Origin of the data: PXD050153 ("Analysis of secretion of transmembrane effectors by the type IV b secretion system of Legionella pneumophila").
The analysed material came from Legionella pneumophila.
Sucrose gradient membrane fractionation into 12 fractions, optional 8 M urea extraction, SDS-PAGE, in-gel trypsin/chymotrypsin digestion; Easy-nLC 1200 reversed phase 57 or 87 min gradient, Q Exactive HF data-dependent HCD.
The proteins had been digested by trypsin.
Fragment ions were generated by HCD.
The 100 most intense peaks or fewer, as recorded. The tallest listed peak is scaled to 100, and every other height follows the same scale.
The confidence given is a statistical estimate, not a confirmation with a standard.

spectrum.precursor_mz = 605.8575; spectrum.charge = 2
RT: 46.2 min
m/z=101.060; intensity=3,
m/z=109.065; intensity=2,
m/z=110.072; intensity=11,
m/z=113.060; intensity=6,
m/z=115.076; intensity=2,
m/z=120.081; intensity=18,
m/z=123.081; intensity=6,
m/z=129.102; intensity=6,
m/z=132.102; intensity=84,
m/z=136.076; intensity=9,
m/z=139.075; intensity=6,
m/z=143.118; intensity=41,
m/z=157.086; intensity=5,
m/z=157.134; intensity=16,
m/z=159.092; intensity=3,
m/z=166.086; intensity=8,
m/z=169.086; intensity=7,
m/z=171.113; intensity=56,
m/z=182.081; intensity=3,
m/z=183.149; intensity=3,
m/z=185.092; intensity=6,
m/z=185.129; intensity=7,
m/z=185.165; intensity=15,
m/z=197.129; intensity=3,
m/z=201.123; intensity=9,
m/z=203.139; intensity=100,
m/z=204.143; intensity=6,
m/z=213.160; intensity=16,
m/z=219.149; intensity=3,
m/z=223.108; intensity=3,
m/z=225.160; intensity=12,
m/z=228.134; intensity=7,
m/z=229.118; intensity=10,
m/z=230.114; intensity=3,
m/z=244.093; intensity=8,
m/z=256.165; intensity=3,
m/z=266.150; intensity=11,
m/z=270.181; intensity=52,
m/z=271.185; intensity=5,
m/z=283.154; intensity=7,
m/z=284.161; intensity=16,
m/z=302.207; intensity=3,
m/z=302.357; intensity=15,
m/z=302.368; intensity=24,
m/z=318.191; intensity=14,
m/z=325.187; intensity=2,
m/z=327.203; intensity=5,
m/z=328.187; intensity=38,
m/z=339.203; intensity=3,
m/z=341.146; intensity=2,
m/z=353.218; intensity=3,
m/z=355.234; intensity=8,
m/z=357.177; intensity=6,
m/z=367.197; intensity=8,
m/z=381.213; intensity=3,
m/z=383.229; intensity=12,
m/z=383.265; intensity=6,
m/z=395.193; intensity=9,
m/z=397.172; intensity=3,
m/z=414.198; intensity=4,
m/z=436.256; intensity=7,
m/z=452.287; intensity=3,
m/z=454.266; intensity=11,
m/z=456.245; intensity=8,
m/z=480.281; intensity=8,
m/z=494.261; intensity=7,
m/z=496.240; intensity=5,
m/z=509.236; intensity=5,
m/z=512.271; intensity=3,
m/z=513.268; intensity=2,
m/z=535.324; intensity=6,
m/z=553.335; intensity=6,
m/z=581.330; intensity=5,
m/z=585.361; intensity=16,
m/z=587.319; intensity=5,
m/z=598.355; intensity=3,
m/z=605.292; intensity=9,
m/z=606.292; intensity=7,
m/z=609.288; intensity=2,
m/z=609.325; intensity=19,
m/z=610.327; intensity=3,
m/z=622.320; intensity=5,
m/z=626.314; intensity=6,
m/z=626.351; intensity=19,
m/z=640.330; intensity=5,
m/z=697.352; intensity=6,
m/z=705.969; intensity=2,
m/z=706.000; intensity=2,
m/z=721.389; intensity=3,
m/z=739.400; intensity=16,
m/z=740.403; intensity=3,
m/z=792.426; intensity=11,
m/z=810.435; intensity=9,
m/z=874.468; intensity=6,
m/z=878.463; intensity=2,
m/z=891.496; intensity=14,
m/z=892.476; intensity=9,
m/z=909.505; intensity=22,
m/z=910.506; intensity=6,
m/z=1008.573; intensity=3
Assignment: GIVLNEPSVVAL
Match confidence: 0.99
PTMs: none | Calculated mass: 1209.6969 Da | Intensity explained: 59% | Cleavages seen: 8 of 11 | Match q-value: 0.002 | Protein: Cell shape-determining protein MreB (mreB_1, A0A0C9N220) | Termini: one end was not made by the enzyme
Fragment ions:
- y2+, 203.139
- y1+, 132.102
- b2+, 171.113
- b3+, 270.181
- a2+, 143.118
- b9+, 909.505
- b6+, 626.351
- b6-NH3+, 609.325
- PSV internal, 284.161
- IV internal, 213.160
- y6+, 585.361
- IV-CO internal, 185.165
- b9-H2O+, 891.496
- PSVV internal, 383.229
- PSVVA internal, 454.266
- PSV-H2O internal, 266.150
- b8-H2O+, 792.426
- b9-NH3+, 892.476
- b8+, 810.435
- b5-NH3+, 480.281
- VLNE internal, 456.245
- NE internal, 244.093
- LN internal, 228.134
- y2-H2O+, 185.129
- PS internal, 185.092
- b4+, 383.265
- LNE internal, 357.177
- b9+ isotope, 910.506
- y2+ isotope, 204.143
- VLN internal, 327.203
- b3+ isotope, 271.185
- y3+, 302.207
- a6+, 598.355
- b10+, 1008.573
- b6-NH3+ isotope, 610.327
- NEP internal, 341.146